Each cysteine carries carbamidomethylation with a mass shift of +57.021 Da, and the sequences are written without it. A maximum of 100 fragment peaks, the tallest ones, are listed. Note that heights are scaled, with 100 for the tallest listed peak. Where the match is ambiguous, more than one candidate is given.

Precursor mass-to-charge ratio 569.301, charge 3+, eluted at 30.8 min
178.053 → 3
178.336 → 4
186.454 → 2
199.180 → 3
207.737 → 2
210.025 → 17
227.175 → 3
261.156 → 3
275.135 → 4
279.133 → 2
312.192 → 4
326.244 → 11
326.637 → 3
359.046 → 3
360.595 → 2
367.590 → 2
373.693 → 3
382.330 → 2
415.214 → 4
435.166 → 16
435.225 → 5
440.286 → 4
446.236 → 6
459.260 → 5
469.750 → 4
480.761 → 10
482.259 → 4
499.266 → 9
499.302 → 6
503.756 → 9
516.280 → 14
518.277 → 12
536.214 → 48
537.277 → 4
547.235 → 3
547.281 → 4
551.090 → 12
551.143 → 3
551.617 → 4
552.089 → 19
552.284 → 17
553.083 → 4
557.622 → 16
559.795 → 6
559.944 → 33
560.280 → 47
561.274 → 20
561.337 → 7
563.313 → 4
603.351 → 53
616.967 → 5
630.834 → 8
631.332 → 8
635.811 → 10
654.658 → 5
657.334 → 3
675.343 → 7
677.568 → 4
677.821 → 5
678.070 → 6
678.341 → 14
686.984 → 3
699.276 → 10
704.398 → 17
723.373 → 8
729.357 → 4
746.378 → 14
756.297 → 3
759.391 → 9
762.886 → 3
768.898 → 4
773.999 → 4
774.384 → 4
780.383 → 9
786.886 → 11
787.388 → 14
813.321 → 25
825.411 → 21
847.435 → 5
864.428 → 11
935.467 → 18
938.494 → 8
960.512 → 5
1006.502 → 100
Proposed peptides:
* VAGNYAASLLAQTNANK, probability 0.90
Calculated mass: 1704.8795 Da
Share of listed intensity explained: 7%
Cleavages seen: 6 of 16
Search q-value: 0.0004
Observed mass: 1704.881 Da
Residues the ladder does not order: V1-L9, N14-A15, N16-K17
Labelled peaks:
261.156	y2
373.693	y7^2
446.236	y4
547.281	y5
657.334	y6-H2O
675.343	y6
729.357	y7-NH3
746.378	y7
759.391	y15-H2O^2
847.435	b9
960.512	b10

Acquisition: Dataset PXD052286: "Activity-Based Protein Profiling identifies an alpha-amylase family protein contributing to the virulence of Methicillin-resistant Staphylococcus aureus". Sample from Staphylococcus aureus. Activity-based protein profiling was used to find active retaining glycosidases in methicillin-resistant Staphylococcus aureus as possible drug targets. Live USA300 JE2 cells were labelled with a cocktail of three biotinylated glycosidase probes or with DMSO vehicle, in three biological replicates, and the probe-bound proteins were enriched on streptavidin and identified by LC-MS/MS. Candidate enzymes were then tested by CRISPRi silencing for growth, biofilm formation and virulence. Experimental condition: strain: USA300 JE2; material: cells; medium: tryptic soy agar with 100 mM MgCl2; time: 24 h growth; extract: streptavidin enrichment of probe-labelled proteins. enzyme=trypsin. The instrument in this experiment was LTQ Orbitrap; ions were fragmented by CID.